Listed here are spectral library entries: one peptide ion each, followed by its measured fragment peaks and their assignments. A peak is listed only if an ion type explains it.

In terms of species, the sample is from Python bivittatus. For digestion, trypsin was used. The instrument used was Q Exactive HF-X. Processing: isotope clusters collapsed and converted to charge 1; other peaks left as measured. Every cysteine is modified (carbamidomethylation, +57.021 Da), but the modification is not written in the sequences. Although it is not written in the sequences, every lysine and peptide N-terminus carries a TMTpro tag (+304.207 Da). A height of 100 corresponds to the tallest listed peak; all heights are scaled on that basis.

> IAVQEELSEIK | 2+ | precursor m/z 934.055
305.214 / 3 intact tag
390.303 / 2 a1
418.299 / 9 b1
451.320 / 8 y1
489.336 / 4 b2
564.405 / 3 y2
588.405 / 4 b3
693.448 / 2 y3
716.462 / 2 b4
780.479 / 3 y4
845.506 / 2 b5
893.564 / 2 y5
974.549 / 3 b6
1022.606 / 2 y6
1087.632 / 3 b7
1151.647 / 2 y7
1279.705 / 3 y8
1285.699 / 1 b9-H2O
1303.708 / 3 b9
1378.777 / 2 y9
1416.791 / 3 b10
1449.813 / 4 y10
1867.106 / 100 parent
Estimated probability: 0.99

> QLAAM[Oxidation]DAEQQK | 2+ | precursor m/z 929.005
305.214 / 25 intact tag
405.278 / 16 a1
433.273 / 84 b1
451.320 / 50 y1
518.362 / 13 a2
546.358 / 49 b2
579.379 / 27 y2
617.394 / 53 b3
688.431 / 38 b4
690.411 / 12 y3-NH3
707.437 / 27 y3
771.469 / 10 b5-CH4SO
836.480 / 17 y4
886.496 / 27 b6-CH4SO
907.517 / 46 y5
950.494 / 17 b6
1022.544 / 26 y6
1086.578 / 19 b8-CH4SO
1105.581 / 20 y7-CH4SO
1150.574 / 14 b8
1176.618 / 23 y8-CH4SO
1214.634 / 13 b9-CH4SO
1247.656 / 21 y9-CH4SO
1342.694 / 11 b10-CH4SO
1360.739 / 18 y10-CH4SO
1857.003 / 100 parent
Estimated probability: 0.99